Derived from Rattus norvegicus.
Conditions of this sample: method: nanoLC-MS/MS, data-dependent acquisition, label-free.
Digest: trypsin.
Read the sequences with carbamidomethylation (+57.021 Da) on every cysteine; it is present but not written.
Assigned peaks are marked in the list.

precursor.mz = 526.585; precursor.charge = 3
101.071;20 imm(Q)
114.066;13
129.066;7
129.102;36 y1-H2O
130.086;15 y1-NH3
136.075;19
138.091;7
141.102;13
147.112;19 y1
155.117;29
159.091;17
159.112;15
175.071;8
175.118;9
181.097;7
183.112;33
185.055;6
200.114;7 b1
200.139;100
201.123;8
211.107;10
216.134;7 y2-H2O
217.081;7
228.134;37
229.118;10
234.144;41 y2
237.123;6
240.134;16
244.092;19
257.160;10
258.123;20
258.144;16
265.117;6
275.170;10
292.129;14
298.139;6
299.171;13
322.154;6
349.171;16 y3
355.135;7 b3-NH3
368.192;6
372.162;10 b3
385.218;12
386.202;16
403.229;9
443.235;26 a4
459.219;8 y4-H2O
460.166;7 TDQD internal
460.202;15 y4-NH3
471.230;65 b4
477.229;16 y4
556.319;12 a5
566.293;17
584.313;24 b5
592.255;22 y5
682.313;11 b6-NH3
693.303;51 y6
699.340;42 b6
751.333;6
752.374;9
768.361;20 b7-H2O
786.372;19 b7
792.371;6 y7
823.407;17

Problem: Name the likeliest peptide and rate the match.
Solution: [Carbamyl]-RDGVLDSVTDQDSK
Est. probability: 85%

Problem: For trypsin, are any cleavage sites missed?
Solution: n = 1; after R1.